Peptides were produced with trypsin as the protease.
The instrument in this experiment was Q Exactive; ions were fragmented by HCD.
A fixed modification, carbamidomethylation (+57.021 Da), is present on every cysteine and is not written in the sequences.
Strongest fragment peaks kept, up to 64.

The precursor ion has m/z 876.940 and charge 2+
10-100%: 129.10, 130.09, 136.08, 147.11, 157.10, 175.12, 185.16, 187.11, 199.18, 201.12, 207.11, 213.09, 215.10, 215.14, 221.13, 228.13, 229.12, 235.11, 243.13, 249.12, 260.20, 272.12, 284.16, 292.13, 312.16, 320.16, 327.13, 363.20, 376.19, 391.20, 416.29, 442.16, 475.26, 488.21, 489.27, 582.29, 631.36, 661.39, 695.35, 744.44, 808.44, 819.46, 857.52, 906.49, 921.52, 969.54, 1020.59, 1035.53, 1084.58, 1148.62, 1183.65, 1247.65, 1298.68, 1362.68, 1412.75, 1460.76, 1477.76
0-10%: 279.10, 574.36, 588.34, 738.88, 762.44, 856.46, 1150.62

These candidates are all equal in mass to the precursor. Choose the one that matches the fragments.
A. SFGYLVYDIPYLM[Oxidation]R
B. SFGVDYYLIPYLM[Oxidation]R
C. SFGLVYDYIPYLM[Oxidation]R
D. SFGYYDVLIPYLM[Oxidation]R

Choice B, SFGVDYYLIPYLM[Oxidation]R. b and y ions that find a matching peak: 6 for A, 10 for B, 5 for C and 8 for D.

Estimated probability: 99%
Peak assignments: 175.12 -> y1 +R, 695.35 -> y5, 808.44 -> y6 +I, 921.52 -> y7 +L, 1084.58 -> y8 +Y, 1247.65 -> y9 +Y, 1362.68 -> y10 +D, 235.11 -> b2 +SF, 292.13 -> b3 +G, 391.20 -> b4 +V, 631.36 -> y5-CH4SO, 744.44 -> y6-CH4SO, 857.52 -> y7-CH4SO, 1020.59 -> y8-CH4SO, 1183.65 -> y9-CH4SO, 1298.68 -> y10-CH4SO, 488.21 -> b5-H2O, 207.11 -> a2, 363.20 -> a4, 272.12 -> int. GVD, 442.16 -> int. DYY, 136.08 -> immonium Y